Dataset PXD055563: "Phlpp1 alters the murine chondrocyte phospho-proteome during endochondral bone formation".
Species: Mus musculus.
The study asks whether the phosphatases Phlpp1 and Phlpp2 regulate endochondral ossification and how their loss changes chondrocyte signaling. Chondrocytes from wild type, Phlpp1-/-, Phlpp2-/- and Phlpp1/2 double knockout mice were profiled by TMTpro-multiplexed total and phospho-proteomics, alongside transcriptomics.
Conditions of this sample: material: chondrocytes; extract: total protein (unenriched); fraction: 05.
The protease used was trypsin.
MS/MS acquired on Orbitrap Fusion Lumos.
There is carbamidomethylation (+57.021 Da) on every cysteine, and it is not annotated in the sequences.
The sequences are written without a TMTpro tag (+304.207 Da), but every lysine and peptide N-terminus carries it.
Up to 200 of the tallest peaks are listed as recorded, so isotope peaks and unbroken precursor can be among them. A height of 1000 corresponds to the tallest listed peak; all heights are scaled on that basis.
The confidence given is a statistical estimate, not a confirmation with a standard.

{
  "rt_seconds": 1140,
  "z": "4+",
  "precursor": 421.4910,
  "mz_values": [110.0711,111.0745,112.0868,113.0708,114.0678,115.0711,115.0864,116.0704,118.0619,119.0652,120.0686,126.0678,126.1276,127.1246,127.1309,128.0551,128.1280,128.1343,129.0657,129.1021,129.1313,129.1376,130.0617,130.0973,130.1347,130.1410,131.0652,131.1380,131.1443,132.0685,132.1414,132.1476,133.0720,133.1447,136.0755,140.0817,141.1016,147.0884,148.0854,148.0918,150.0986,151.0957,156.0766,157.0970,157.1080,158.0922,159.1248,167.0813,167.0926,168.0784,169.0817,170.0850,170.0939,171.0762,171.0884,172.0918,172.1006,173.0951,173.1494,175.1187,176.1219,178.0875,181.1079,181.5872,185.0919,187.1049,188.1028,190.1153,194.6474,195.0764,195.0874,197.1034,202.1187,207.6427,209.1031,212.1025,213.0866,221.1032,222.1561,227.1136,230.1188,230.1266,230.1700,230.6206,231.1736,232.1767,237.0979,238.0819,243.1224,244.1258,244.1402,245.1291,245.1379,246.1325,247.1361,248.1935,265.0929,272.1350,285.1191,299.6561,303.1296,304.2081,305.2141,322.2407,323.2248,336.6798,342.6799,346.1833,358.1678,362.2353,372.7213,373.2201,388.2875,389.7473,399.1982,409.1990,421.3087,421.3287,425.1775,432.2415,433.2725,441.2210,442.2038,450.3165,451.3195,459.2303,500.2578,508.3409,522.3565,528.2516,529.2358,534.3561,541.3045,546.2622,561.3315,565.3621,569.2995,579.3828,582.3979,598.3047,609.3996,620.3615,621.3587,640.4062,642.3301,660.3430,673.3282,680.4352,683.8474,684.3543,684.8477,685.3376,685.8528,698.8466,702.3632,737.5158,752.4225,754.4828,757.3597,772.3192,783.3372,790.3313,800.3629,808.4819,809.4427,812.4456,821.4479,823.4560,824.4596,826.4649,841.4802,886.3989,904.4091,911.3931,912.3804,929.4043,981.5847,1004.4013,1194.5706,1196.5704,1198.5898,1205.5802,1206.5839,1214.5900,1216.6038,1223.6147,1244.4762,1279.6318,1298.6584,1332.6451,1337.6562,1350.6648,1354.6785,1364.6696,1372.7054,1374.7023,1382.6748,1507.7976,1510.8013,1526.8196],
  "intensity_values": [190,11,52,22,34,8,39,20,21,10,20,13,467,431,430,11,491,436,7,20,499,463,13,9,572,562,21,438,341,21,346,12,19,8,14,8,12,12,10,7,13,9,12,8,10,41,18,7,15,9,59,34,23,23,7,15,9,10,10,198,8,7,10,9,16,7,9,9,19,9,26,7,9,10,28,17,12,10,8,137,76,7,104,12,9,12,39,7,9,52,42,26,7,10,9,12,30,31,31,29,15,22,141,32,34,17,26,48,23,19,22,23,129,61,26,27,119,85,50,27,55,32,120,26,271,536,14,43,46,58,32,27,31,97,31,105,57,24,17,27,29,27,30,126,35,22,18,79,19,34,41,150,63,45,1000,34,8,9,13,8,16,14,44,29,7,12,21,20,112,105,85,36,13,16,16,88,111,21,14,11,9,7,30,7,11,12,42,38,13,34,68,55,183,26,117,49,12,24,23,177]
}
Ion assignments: 175.1187 (y1+ +R), 346.1833 (y3+ +GN), 459.2303 (y4+ +P(ox)), 230.1188 (y4++), 702.3632 (y6+ +SR), 409.1990 (y7++ +D), 737.5158 (b1+ +K), 981.5847 (b3+ +ED), 157.1080 (y1-H2O+), 158.0922 (y1-NH3+), 272.1350 (y2-NH3+), 441.2210 (y4-H2O+), 442.2038 (y4-NH3+), 598.3047 (y5-NH3+), 299.6561 (y5-NH3++), 684.3543 (y6-H2O+), 685.3376 (y6-NH3+), 342.6799 (y6-H2O++), 800.3629 (y7-NH3+), 929.4043 (y8-NH3+), 285.1191 (int. P(ox)GN), 112.0868 (immonium R-NH3), 305.2141 (tag ion), 126.1276 (reporter), 127.1246 (reporter), 127.1309 (reporter), 128.1280 (reporter), 128.1343 (reporter), 129.1313 (reporter), 129.1376 (reporter), 130.1347 (reporter), 130.1410 (reporter), 131.1380 (reporter), 131.1443 (reporter), 132.1414 (reporter), 132.1476 (reporter), 133.1447 (reporter), 176.1219 (y1+ 13C), 230.6206 (y4++ 13C)
Leading candidate: KEDSRP(ox)GNR [90%]
Calculated mass: 1681.9357 Da
Error: -0.5 ppm
Backbone bonds with an ion: 6 of 8
Source protein: Solute carrier family 38 member 10 (Slc38a10, Q5I012)
Position in protein: 589-597
Species: Mus musculus
Order not shown by the fragments: S4-R5, G7-N8